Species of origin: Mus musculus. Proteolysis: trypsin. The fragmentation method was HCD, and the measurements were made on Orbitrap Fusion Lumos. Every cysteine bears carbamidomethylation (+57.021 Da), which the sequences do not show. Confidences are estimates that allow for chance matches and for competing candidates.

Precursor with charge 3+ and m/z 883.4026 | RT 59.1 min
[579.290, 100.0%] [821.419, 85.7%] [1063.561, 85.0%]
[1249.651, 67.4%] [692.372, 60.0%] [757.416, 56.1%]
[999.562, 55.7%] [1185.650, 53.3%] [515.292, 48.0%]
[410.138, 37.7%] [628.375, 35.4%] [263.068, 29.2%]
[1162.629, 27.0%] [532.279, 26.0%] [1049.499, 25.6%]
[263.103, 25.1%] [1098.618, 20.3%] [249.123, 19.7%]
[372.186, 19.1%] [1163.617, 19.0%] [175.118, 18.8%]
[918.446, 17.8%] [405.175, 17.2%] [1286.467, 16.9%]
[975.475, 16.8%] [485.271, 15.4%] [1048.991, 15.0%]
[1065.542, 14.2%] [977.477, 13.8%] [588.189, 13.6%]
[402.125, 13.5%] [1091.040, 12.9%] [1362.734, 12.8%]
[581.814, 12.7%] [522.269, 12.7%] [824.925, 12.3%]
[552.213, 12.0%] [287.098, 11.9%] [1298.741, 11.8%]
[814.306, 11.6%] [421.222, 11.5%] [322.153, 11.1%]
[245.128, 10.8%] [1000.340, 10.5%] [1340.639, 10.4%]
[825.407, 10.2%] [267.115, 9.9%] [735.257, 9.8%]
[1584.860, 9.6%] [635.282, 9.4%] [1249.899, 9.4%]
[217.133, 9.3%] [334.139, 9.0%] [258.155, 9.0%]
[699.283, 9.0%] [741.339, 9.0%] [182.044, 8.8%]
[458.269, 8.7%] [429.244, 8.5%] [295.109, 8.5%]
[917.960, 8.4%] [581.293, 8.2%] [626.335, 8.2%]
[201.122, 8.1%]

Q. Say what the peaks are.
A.
y1: 175.118
int. IS: 201.122
y2-CH4SO: 258.155
int. DM(ox): 263.068
int. FD: 263.103
int. M(ox)F-CO: 267.115
int. DGGG: 287.098
int. M(ox)F: 295.109
y2: 322.153
int. AFD: 334.139
int. K(gg)E: 372.186
b4: 405.175
int. FDM(ox): 410.138
y3: 421.222
int. SVK(gg): 429.244
y4-CH4SO: 458.269
int. K(gg)EL: 485.271
y5-CH4SO: 515.292
y4: 522.269
y8^2: 532.279
b5: 552.213
y5: 579.290
y9^2: 581.814
y6-CH4SO: 628.375
b6-CH4SO: 635.282
y6: 692.372
b6: 699.283
y7-CH4SO: 757.416
b7: 814.306
y7: 821.419
y15^2: 824.925
y17^2: 917.960
y18^2: 975.475
y8-CH4SO: 999.562
y19^2: 1048.991
y19^2 isotope: 1049.499
y8: 1063.561
y9-CH4SO: 1098.618
y9: 1162.629
y10-CH4SO: 1185.650
y10: 1249.651
b13: 1286.467
y11-CH4SO: 1298.741
y11: 1362.734

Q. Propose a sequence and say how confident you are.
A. AAFDM(ox)FDADGGGDISVK(gg)ELGTVM(ox)R, near certain

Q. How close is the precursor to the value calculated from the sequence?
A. The theoretical value, m/z 883.4037, yields a relative error of -1.3 ppm.

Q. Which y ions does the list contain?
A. y1, y2, y3, y4, y5, y6, y7, y8, y9, y10, y11, y15, y17, y18 and y19.